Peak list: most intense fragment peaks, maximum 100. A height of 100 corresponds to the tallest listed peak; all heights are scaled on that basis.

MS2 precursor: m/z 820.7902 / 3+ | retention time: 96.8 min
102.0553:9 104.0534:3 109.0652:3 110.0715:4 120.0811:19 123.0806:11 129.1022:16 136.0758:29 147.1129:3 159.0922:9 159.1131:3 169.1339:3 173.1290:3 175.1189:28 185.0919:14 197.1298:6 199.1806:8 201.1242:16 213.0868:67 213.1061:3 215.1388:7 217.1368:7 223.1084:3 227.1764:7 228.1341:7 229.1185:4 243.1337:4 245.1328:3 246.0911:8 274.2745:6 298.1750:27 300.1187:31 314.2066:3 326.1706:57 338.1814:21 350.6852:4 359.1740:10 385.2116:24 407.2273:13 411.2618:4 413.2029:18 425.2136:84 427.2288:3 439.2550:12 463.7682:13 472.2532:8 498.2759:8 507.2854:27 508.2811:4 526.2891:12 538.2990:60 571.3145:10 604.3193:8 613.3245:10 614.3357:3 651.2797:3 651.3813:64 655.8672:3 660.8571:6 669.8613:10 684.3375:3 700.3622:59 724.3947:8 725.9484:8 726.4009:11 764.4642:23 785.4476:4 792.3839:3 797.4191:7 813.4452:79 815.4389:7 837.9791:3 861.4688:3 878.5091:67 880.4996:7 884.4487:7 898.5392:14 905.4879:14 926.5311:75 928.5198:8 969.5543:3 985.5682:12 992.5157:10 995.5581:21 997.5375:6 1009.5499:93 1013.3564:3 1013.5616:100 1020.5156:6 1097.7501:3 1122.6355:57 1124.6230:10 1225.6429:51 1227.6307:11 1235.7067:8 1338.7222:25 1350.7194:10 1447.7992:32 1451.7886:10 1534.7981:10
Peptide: RLDSVELLSPDIIMNLLLSYR
Match probability: 99%
Precursor mass error: +1.2 ppm
Backbone bonds with an ion: 16 of 20
Species: Homo sapiens
Interpreted peaks: b_9+ = 1013.56; y_8+ = 1009.55; y_3+ = 425.21; b_7+ = 813.45; b_8+ = 926.53; int PD = 213.09; y_7+ = 878.51; y_5+ = 651.38; y_4+ = 538.30; b_6+ = 700.36; y_9+ = 1122.64; int PDI = 326.17; b_11+ = 1225.64; y_12+ = 1447.80; int SPD = 300.12; imm(Y) = 136.08; y_1+ = 175.12; b_9++ = 507.29; int LSP = 298.18; b_12+ = 1338.72; y_6+ = 764.46; y_2+ = 338.18; b_9-H2O+ = 995.56; int LSPD = 413.20; int LS = 201.12; a_8+ = 898.54; int SP = 185.09; b_16++ = 905.49; b_8++ = 463.77; b_7++ = 407.23; int PDII = 439.26; a_9+ = 985.57; b_13++ = 726.40; b_5+ = 571.31; b_11++ = 613.32; b_12++ = 669.86; y_8-NH3+ = 992.52; int IMN = 359.17; imm(E) = 102.06; int MN = 246.09; b_4+ = 472.25; y_12++ = 724.39; y_10+ = 1235.71; b_11-H2O++ = 604.32; int LL-CO = 199.18; b_9-H2O++ = 498.28; int NL = 228.13; int EL-CO = 215.14; int IM-CO = 217.14; int LL = 227.18; b_12-H2O++ = 660.86; a_7+ = 785.45; int LLSP = 411.26; int EL = 243.13; int LD = 229.12; b_6++ = 350.69; imm(M) = 104.05; int PDIIMN = 684.34; int LLS = 314.21; int IM = 245.13; int LS-CO = 173.13

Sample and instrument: The material is from Homo sapiens. Sample details: tag: FLAG. The protein sample was treated with trypsin for digestion. Spectra were acquired by HCD fragmentation.